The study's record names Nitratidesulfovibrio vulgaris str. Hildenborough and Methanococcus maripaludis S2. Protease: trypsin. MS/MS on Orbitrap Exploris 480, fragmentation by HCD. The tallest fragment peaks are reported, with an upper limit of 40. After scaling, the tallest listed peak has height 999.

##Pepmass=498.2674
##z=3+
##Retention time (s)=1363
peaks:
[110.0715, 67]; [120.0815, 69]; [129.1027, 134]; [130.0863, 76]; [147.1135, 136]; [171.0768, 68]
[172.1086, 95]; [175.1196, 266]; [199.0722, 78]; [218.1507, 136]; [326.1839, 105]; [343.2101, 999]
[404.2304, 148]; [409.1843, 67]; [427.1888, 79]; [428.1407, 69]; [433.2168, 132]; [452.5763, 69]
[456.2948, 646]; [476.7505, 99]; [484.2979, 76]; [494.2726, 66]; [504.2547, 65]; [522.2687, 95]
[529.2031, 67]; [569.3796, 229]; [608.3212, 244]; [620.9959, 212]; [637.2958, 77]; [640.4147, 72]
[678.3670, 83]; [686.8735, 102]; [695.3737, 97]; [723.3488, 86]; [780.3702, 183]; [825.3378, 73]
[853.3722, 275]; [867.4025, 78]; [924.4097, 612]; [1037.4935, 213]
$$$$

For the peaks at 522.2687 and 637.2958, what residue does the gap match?
The spacing of 115.0271 matches aspartate (D), whose residue mass is 115.0269.

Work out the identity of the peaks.
175.1196 -> y1 +R; 343.2101 -> y3 +PA; 172.1086 -> y3++; 456.2948 -> y4 +I; 569.3796 -> y5 +I; 640.4147 -> y6 +A; 409.1843 -> b4; 522.2687 -> b5 +I; 637.2958 -> b6 +D; 853.3722 -> b8 +TD; 427.1888 -> b8++; 924.4097 -> b9 +A; 1037.4935 -> b10 +I; 326.1839 -> y3-NH3; 504.2547 -> b5-H2O; 129.1027 -> a2; 494.2726 -> a5; 110.0715 -> Imm-H

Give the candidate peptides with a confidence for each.
VGDHIDTDAIIPAR (prob. 99%)
Probably co-isolated: ESGDGFWAK/2 at m/z 498.73, with 147.1135 -> y1; 218.1507 -> y2; 404.2304 -> y3; 608.3212 -> y5; 723.3488 -> y6; 780.3702 -> y7; 867.4025 -> y8